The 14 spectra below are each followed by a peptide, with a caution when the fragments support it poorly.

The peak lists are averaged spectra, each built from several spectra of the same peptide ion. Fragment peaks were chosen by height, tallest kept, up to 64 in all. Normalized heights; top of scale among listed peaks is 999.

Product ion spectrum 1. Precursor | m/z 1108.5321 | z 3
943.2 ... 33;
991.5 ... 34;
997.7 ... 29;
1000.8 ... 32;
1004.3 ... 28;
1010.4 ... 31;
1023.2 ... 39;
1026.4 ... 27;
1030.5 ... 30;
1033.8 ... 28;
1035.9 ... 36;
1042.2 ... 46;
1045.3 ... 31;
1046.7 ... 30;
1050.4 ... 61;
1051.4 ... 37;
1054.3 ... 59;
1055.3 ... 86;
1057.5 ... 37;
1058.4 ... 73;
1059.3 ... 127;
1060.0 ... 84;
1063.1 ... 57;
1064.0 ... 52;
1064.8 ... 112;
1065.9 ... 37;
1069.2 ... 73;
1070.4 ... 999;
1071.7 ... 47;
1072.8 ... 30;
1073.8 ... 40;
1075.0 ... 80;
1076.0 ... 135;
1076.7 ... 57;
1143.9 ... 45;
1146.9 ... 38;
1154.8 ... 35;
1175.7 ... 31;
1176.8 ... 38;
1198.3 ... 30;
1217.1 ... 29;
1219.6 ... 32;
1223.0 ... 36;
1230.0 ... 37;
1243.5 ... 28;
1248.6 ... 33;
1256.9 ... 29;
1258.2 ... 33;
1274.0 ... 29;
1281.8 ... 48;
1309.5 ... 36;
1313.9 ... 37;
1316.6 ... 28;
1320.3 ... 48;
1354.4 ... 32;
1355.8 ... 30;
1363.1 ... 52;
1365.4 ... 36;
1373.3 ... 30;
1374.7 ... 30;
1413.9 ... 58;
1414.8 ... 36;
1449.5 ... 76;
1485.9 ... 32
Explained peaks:
| m/z | ion |
|---|---|
| 1175.7 | y10 |
| 1076.0 | precursor-H3PO4³⁺ |
Possible identities:
#1 QQGLATYEFVEEEKS[Phospho]LTDKLLEEESVTK, 45%
#2 QQGLATYEFVEEEKSLT[Phospho]DKLLEEESVTK, 20%
#3 QQGLATYEFVEEEKSLTDKLLEEES[Phospho]VTK, 5%
#4 QQGLATY[Phospho]EFVEEEKSLTDKLLEEESVTK, 5%
#5 none of these, 25%

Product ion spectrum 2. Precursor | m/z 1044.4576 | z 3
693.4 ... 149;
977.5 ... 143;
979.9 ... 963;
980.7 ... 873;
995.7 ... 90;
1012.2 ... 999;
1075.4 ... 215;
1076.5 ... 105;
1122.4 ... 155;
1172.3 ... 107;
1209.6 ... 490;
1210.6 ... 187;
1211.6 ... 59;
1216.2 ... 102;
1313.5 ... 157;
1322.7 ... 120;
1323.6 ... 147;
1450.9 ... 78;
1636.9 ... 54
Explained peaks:
| m/z | ion |
|---|---|
| 1209.6 | y10 |
| 1322.7 | y11 |
| 1450.9 | y12 |
| 1636.9 | y13 |
| 979.9 | y16²⁺ |
| 1122.4 | y20-H3PO4²⁺ |
| 693.4 | b8-H3PO4 |
| 1075.4 | b12-H3PO4 |
| 977.5 | y26-H2O³⁺ or y26-NH3³⁺ |
| 1313.5 | y24-H3PO4²⁺ or y23²⁺ |
| 1012.2 | precursor-H3PO4³⁺ |
| 1076.5 | b12-H3PO4 M+1 |
| 1210.6 | y10 M+1 |
Possible identities:
#1 SPGS[Phospho]PVGEGTGS[Phospho]PPKWQIGEQEFEALMR, 30%
#2 S[Phospho]PGSPVGEGTGS[Phospho]PPKWQIGEQEFEALMR, 30%
#3 S[Phospho]PGS[Phospho]PVGEGTGSPPKWQIGEQEFEALMR, 10%
#4 S[Phospho]PGSPVGEGT[Phospho]GSPPKWQIGEQEFEALMR, 5%
#5 none of these, 25%

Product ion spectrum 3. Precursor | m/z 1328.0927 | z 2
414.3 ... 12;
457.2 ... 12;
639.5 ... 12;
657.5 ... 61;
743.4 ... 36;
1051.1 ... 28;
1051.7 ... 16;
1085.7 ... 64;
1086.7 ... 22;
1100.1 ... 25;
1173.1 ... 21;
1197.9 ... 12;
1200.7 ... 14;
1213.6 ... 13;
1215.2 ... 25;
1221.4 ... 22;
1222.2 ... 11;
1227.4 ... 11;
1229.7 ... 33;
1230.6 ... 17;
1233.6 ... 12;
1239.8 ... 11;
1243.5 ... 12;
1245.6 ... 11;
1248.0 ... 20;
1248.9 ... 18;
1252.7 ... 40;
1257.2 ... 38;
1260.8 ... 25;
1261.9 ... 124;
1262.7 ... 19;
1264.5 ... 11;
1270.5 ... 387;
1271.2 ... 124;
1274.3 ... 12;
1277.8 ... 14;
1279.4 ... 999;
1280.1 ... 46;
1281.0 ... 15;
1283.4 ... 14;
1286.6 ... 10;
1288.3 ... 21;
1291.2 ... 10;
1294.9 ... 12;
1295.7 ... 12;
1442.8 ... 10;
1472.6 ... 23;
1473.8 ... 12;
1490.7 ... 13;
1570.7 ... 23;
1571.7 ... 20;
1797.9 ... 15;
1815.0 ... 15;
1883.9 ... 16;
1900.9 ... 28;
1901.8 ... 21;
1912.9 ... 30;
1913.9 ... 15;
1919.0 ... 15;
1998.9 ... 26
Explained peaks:
| m/z | ion |
|---|---|
| 657.5 | y6 |
| 1085.7 | y10 |
| 1912.9 | y17 |
| 1100.1 | y20²⁺ |
| 1271.2 | y23²⁺ |
| 743.4 | b7 |
| 1570.7 | b14 |
| 1998.9 | b18 |
| 1815.0 | y17-H3PO4 |
| 1051.1 | y20-H3PO4²⁺ |
| 1261.9 | y23-H2O²⁺ |
| 1472.6 | b14-H3PO4 |
| 1900.9 | b18-H3PO4 |
| 1279.4 | precursor-H3PO4²⁺ |
| 1086.7 | y10 M+1 |
| 1473.8 | b14-H3PO4 M+1 |
| 1571.7 | b14 M+1 |
| 1901.8 | b18-H3PO4 M+1 |
| 1913.9 | y17 M+1 |
Possible identities:
#1 NVKDGNDSS[Phospho]SEELDNTNVPTSKPK, 30%
#2 NVKDGNDSSS[Phospho]EELDNTNVPTSKPK, 30%
#3 NVKDGNDS[Phospho]SSEELDNTNVPTSKPK, 25%
#4 none of these, 15%

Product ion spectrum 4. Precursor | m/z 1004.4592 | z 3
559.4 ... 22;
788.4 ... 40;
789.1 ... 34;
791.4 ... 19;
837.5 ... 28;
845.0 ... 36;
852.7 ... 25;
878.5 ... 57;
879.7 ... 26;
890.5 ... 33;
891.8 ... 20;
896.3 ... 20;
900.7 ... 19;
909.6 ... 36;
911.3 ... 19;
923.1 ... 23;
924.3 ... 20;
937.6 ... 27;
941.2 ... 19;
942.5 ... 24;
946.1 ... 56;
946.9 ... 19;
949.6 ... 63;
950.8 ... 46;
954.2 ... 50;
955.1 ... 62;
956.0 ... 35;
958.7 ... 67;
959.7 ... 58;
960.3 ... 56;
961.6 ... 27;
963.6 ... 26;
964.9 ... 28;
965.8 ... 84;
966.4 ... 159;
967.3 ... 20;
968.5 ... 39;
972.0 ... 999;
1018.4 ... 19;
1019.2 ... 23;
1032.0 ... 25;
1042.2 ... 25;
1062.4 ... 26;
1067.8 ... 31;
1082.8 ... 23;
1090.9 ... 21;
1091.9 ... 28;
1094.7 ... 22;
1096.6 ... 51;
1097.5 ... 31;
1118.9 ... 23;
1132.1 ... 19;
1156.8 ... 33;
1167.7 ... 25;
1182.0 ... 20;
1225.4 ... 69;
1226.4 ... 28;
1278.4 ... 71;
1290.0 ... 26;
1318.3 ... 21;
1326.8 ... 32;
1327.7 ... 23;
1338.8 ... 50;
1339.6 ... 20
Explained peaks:
| m/z | ion |
|---|---|
| 878.5 | y8 |
| 1096.6 | y10 |
| 1338.8 | y12 |
| 788.4 | b15-H3PO4²⁺ |
| 845.0 | b16-H3PO4²⁺ |
| 909.6 | b17-H3PO4²⁺ |
| 972.0 | precursor-H3PO4³⁺ |
| 1097.5 | y10 M+1 |
| 1339.6 | y12 M+1 |
Possible identities:
#1 GSTLGGENDLKRYS[Phospho]DIEFASLNNDSTK, 75%
#2 GS[Phospho]TLGGENDLKRYSDIEFASLNNDSTK, 5%
#3 GST[Phospho]LGGENDLKRYSDIEFASLNNDSTK, 5%

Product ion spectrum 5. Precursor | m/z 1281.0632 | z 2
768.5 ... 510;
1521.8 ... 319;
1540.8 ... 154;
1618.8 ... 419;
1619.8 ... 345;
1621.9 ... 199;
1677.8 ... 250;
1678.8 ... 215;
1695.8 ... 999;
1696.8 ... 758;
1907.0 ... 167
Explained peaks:
| m/z | ion |
|---|---|
| 1521.8 | y13 |
| 1618.8 | y14 |
| 1695.8 | b16 |
| 768.5 | y8-H3PO4 |
| 1621.9 | y15-H3PO4 |
| 1540.8 | b15-H2O |
| 1677.8 | b16-H2O |
| 1619.8 | y14 M+1 |
| 1696.8 | b16 M+1 |
Possible identities:
#1 Q[Gln->pyro-Glu]GGASQSDKTPEELFHPLGADS[Phospho]QV, 55%
#2 none of these, 45%

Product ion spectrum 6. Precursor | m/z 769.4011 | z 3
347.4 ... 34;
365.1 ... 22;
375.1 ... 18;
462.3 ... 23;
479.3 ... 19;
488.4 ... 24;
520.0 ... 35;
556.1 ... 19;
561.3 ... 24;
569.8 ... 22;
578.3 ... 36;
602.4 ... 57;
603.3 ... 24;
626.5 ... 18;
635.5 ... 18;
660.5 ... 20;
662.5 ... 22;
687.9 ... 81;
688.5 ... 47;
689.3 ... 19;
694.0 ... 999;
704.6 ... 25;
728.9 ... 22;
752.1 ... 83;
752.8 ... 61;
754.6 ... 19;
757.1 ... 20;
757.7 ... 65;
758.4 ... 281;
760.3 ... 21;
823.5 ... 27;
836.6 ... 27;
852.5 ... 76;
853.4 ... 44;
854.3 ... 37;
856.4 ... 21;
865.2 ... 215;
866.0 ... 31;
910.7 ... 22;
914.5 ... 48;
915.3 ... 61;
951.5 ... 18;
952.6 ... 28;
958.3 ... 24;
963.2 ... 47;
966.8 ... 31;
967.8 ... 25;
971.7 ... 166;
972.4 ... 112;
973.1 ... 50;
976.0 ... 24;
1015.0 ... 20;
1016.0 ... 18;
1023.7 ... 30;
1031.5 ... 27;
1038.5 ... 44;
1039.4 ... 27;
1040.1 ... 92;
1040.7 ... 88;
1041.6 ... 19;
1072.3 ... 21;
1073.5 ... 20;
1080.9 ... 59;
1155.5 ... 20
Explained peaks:
| m/z | ion |
|---|---|
| 488.4 | y4 |
| 602.4 | y5 |
| 852.5 | y7 |
| 1038.5 | y9 |
| 836.6 | y14²⁺ |
| 865.2 | y15²⁺ |
| 914.5 | y16²⁺ |
| 971.7 | y17²⁺ |
| 1040.1 | y18²⁺ |
| 694.0 | y18³⁺ |
| 365.1 | b3 |
| 1155.5 | b10 |
| 1023.7 | b18²⁺ |
| 687.9 | y18-H2O³⁺ |
| 561.3 | b5-NH3 |
| 603.3 | y5 M+1 |
| 853.4 | y7 M+1 |
| 1039.4 | y9 M+1 |
Possible identities:
#1 NLHNVGDELYISVIHNINNK, 99%

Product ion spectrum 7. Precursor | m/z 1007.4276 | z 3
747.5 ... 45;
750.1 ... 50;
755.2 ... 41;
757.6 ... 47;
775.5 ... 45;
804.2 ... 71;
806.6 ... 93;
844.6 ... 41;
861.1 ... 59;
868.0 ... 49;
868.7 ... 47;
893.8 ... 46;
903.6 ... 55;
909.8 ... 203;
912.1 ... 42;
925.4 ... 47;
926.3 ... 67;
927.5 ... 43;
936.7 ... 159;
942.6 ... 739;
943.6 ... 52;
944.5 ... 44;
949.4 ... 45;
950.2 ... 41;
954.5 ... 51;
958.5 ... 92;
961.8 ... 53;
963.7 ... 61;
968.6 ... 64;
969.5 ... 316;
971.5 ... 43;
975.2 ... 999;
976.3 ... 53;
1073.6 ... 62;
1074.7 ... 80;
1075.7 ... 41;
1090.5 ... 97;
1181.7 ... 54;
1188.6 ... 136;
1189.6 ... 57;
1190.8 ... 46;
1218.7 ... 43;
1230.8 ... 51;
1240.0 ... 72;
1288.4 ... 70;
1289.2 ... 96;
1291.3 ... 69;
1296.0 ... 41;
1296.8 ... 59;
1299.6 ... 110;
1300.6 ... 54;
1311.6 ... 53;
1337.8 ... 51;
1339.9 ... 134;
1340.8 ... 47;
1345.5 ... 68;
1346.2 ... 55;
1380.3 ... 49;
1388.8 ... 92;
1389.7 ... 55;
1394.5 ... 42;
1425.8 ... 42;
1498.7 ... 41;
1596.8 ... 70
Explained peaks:
| m/z | ion |
|---|---|
| 942.6 | y8 |
| 1073.6 | y9 |
| 1188.6 | y10 |
| 1596.8 | y13 |
| 912.1 | y15²⁺ |
| 1230.8 | y20²⁺ |
| 775.5 | b7 |
| 903.6 | b8 |
| 1311.6 | b11 |
| 844.6 | y8-H3PO4 |
| 1090.5 | y10-H3PO4 |
| 1218.7 | y11-H3PO4 |
| 1299.6 | y11-NH3 |
| 1498.7 | y13-H3PO4 |
| 806.6 | y14-H3PO4²⁺ |
| 1339.9 | y23-H3PO4²⁺ |
| 804.2 | b14-H3PO4²⁺ |
| 868.0 | b15-H3PO4²⁺ |
| 1388.8 | y23²⁺ or b24-H3PO4²⁺ |
| 975.2 | precursor-H3PO4³⁺ |
| 943.6 | y8 M+1 |
| 1189.6 | y10 M+1 |
| 1300.6 | y11-NH3 M+1 |
Possible identities:
#1 MISNDDVKS[Phospho]QLLS[Phospho]IQDMSEEGLLS[Phospho]K, 65%
#2 MISNDDVKS[Phospho]QLLS[Phospho]IQDMS[Phospho]EEGLLSK, 30%

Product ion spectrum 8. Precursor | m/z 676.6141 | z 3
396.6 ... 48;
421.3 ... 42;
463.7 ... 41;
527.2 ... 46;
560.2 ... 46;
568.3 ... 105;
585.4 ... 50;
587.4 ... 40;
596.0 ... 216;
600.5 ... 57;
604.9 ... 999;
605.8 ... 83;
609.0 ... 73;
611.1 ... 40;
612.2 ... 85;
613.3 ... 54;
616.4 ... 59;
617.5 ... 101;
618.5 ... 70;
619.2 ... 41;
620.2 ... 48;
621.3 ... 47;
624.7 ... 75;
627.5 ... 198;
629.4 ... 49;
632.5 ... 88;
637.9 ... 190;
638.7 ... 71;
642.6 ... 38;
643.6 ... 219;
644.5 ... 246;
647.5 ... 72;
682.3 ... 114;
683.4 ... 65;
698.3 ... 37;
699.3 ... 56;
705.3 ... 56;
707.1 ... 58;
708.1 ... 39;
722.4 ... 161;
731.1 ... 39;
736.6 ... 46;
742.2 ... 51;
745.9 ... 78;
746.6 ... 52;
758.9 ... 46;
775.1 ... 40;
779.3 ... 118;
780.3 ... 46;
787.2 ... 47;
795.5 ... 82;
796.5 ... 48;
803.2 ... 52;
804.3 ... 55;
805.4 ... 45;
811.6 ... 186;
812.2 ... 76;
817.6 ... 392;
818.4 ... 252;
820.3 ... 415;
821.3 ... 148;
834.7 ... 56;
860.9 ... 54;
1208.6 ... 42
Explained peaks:
| m/z | ion |
|---|---|
| 421.3 | y3 |
| 568.3 | y4 |
| 682.3 | y5 |
| 1208.6 | y10 |
| 604.9 | y10²⁺ |
| 707.1 | b6 |
| 820.3 | b7 |
| 560.2 | b10²⁺ |
| 617.5 | b11²⁺ |
| 731.1 | b13²⁺ |
| 804.3 | b14²⁺ |
| 596.0 | y10-H2O²⁺ |
| 624.7 | b12-H3PO4²⁺ |
| 722.4 | b7-H3PO4 or b13-NH3²⁺ |
| 795.5 | y6 or b14-H2O²⁺ |
| 683.4 | y5 M+1 |
| 821.3 | b7 M+1 |
Possible identities:
#1 SNSHS[Phospho]NIPSDNINFC[Carbamidomethyl]NK, 60%
#2 SNS[Phospho]HSNIPSDNINFC[Carbamidomethyl]NK, 20%
#3 S[Phospho]NSHSNIPSDNINFC[Carbamidomethyl]NK, 20%

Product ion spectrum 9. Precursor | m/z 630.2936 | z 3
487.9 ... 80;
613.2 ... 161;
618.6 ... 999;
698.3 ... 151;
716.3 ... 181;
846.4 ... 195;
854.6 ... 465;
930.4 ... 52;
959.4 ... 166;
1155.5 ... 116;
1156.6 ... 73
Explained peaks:
| m/z | ion |
|---|---|
| 846.4 | y6 |
| 959.4 | y7 |
| 1155.5 | y9 |
| 930.4 | b8 |
| 854.6 | b14²⁺ |
| 716.3 | b6-H2O |
| 1156.6 | y9 M+1 |
Possible identities:
#1 RASHTT[Phospho]PVLM[Oxidation]EKPYY, 40%
#2 RAS[Phospho]HTTPVLM[Oxidation]EKPYY, 40%
#3 RASHT[Phospho]TPVLM[Oxidation]EKPYY, 10%

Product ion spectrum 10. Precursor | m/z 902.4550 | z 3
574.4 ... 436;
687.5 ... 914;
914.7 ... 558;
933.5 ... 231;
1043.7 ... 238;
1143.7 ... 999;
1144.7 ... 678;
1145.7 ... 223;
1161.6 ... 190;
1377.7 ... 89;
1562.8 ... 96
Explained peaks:
| m/z | ion |
|---|---|
| 574.4 | y5 |
| 687.5 | y6 |
| 914.7 | y8 |
| 1143.7 | y10 |
| 933.5 | b8 |
| 1562.8 | b14 |
| 1144.7 | y10 M+1 |
Possible identities:
#1 NVNNNS[Phospho]PINLSESVTQNIINSLLK, 55%
#2 none of these, 45%

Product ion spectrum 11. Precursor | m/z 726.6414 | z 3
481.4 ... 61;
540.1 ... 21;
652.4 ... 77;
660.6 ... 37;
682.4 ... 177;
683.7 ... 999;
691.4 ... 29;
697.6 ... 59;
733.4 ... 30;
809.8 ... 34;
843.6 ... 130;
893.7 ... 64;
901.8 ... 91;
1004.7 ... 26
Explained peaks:
| m/z | ion |
|---|---|
| 733.4 | y6 |
| 481.4 | y8²⁺ |
| 843.6 | y14²⁺ |
| 901.8 | b15²⁺ or y16-H3PO4²⁺ |
Possible identities:
#1 YNTNTDS[Phospho]NNIDIKNDNSR, 25%
#2 YNTNT[Phospho]DSNNIDIKNDNSR, 15%
#3 YNT[Phospho]NTDSNNIDIKNDNSR, 10%
#4 YNTNTDSNNIDIKNDNS[Phospho]R, 5%
#5 none of these, 45%

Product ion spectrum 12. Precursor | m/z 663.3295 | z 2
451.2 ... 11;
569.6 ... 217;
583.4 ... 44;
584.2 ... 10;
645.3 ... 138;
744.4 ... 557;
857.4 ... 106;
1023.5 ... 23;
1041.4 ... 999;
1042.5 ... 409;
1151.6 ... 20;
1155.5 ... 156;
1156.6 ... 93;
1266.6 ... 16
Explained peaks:
| m/z | ion |
|---|---|
| 744.4 | y6 |
| 1041.4 | y9 |
| 1155.5 | y10 |
| 1151.6 | b11 |
| 1023.5 | y9-H2O |
| 569.6 | y10-H2O²⁺ or y10-NH3²⁺ |
| 857.4 | y7 or b9 |
| 1042.5 | y9 M+1 |
| 1156.6 | y10 M+1 |
Possible identities:
#1 AVNPSISSTMYR, 90%

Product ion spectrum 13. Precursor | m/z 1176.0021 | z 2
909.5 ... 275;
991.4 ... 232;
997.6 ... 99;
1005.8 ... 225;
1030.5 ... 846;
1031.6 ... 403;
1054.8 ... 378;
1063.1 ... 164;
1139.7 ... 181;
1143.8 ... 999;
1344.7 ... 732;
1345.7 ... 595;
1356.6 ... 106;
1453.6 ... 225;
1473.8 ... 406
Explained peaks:
| m/z | ion |
|---|---|
| 1030.5 | y11 |
| 1143.8 | y12 |
| 1344.7 | y14 |
| 1473.8 | y15 |
| 997.6 | b18²⁺ |
| 1054.8 | b20²⁺ |
| 909.5 | b8-H3PO4 |
| 1005.8 | b20-H3PO4²⁺ |
| 1031.6 | y11 M+1 |
| 1345.7 | y14 M+1 |
Possible identities:
#1 NVNS[Phospho]DHMESNINDSGVSLGGPK, 90%

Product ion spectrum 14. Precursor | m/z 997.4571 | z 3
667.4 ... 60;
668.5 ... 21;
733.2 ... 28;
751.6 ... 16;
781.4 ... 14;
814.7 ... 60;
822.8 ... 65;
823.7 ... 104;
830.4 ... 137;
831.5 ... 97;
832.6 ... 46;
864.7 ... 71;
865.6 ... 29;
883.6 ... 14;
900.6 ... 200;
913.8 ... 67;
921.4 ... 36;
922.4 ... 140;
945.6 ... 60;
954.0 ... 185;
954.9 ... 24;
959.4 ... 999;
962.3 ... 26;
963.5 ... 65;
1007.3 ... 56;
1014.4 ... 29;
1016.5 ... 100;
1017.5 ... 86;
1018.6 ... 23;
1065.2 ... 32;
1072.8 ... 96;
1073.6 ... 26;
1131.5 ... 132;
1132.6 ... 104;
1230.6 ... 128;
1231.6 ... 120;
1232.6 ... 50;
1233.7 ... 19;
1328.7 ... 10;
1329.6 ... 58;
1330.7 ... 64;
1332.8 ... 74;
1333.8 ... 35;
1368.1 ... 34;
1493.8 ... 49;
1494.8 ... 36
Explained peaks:
| m/z | ion |
|---|---|
| 667.4 | y5 |
| 830.4 | y6 |
| 1016.5 | y8 |
| 1131.5 | y9 |
| 1230.6 | y10 |
| 1329.6 | y11 |
| 900.6 | b8 |
| 922.4 | y24-H3PO4³⁺ or b16-NH3²⁺ |
| 1132.6 | y9 M+1 |
| 1231.6 | y10 M+1 |
Possible identities:
#1 QKSISNKNPGNS[Phospho]YYVVDSVYNNEYK, 25%
#2 QKS[Phospho]ISNKNPGNSYYVVDSVYNNEYK, 25%
#3 QKSIS[Phospho]NKNPGNSYYVVDSVYNNEYK, 25%
#4 QKSISNKNPGNSYY[Phospho]VVDSVYNNEYK, 10%
#5 none of these, 15%

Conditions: Sample origin: Plasmodium falciparum. Fragmentation was done with CID. Expect fragment mass errors of up to 0.5 m/z.